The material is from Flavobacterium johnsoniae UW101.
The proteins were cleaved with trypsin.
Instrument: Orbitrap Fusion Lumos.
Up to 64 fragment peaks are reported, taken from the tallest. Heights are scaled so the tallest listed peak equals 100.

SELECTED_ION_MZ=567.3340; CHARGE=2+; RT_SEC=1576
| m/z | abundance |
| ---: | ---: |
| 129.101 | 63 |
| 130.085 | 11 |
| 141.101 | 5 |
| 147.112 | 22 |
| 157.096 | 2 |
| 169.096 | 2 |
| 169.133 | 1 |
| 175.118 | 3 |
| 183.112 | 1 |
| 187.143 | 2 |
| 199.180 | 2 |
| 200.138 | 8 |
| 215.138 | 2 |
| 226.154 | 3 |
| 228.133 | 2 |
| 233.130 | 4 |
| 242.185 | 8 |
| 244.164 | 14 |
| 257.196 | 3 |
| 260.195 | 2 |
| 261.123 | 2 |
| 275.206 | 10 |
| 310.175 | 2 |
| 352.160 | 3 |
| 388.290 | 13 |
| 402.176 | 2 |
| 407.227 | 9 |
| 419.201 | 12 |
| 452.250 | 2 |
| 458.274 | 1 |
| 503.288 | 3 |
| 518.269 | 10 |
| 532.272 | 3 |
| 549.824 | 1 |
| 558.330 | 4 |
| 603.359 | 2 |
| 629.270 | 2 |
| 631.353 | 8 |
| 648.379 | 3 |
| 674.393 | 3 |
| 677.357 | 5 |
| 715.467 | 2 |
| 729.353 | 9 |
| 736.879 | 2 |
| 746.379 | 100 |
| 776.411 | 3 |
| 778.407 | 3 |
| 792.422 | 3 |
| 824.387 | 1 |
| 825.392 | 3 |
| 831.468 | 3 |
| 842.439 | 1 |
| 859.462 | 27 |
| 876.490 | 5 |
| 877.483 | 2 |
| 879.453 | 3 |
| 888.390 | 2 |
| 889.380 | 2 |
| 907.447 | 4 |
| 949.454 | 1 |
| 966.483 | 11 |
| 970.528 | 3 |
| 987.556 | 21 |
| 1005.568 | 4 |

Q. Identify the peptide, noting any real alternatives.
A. {"RFDVIDLKK": "high"}

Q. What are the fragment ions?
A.
* 129.101 = y1-H2O+
* 130.085 = y1-NH3+
* 147.112 = y1+
* 242.185 = int. LK
* 257.196 = y2-H2O+
* 275.206 = y2+
* 388.290 = y3+
* 402.176 = b3-NH3+
* 419.201 = b3+
* 518.269 = b4+
* 558.330 = parent-H2O++
* 603.359 = a5+
* 631.353 = b5+
* 715.467 = y6+
* 729.353 = b6-NH3+
* 746.379 = b6+
* 831.468 = a7+
* 842.439 = b7-NH3+
* 859.462 = b7+
* 970.528 = b8-NH3+
* 987.556 = b8+

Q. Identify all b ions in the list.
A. b3, b4, b5, b6, b7 and b8.